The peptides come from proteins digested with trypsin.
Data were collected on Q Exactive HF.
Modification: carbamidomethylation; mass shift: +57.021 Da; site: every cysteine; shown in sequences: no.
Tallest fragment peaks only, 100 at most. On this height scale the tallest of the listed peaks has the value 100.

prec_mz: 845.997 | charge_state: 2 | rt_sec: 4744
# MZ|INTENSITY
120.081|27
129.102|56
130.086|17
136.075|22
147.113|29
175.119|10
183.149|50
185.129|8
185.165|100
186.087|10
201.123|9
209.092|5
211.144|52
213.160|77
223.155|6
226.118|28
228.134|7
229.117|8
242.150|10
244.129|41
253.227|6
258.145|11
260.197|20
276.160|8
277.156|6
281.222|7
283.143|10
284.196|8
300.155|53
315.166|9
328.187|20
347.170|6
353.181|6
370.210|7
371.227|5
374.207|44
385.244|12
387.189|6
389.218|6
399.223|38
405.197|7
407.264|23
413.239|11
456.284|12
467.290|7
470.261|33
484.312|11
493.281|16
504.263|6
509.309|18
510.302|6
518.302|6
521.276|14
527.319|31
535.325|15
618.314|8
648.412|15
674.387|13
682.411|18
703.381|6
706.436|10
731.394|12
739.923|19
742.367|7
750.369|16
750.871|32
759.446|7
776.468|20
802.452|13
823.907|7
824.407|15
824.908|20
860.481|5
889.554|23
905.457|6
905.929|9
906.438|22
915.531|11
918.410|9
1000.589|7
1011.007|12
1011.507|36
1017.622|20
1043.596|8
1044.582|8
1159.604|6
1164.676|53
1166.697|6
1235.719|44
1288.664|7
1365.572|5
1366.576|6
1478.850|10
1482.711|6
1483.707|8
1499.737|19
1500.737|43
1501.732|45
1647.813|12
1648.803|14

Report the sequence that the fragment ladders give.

Since the precursor at m/z 845.997 has charge 2+, its neutral mass is 1689.979 Da.

The y series is read from the C-terminus and starts from water plus a proton (19.018):
y1 147.113: +128.095 = K
y2 260.197: +113.084 = L/I
y3 407.264: +147.067 = F
y4 535.325: +128.061 = Q
y5 648.412: +113.087 = L/I
y6 776.468: +128.056 = Q
y7 889.554: +113.086 = L/I
y8 1017.622: +128.068 = Q
y9 1164.676: +147.054 = F
y10 1235.719: +71.043 = A
y12 1478.850: +243.131 = tentatively D + K, or R + S, order unknown
Beyond the last y ion, up to the whole peptide (MH+): 212.14 = tentatively L/I + V, order unknown

b series, read from the N-terminus, beginning at a proton (1.007):
b2 213.160: +212.153 = tentatively L/I + V, order unknown
b3 328.187: +115.027 = D
b4 456.284: +128.097 = K
b5 527.319: +71.035 = A
b6 674.387: +147.068 = F
b7 802.452: +128.065 = Q
b8 915.531: +113.079 = L/I
b9 1043.596: +128.065 = Q

These steps get as far as {212.153}DKAFQLQLQFLK, leaving the gaps open. Leu and Ile weigh the same, so both are written L.

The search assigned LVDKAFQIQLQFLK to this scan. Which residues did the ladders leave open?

LV weighs 212.152, for the gap of 212.153.
The whole peptide comes to 1689.982 Da, against 1689.979 measured.

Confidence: high, 99%
Marked peaks: 147.11 is y1; 260.20 is y2; 407.26 is y3; 535.33 is y4; 648.41 is y5; 776.47 is y6; 889.55 is y7; 1017.62 is y8; 509.31 is y8²⁺; 1164.68 is y9; 1235.72 is y10; 682.41 is y11²⁺; 1478.85 is y12; 739.92 is y12²⁺; 213.16 is b2; 328.19 is b3; 456.28 is b4; 527.32 is b5; 674.39 is b6; 802.45 is b7; 915.53 is b8; 1043.60 is b9; 129.10 is y1-H2O; 130.09 is y1-NH3; 518.30 is y4-NH3; 759.45 is y6-NH3; 1000.59 is y8-NH3; 185.17 is a2; 315.17 is internal DKA; 347.17 is internal AFQ; 370.21 is internal QIQ; 389.22 is internal FQI; 120.08 is imm(F)
Probable second peptide in the scan: VLADLPIYFPDENGQKLNVEEK (3+, m/z 844.44): 284.20 is b3; 399.22 is b4; 405.20 is y3; 618.31 is y5; 731.39 is y6; 1499.74 is y13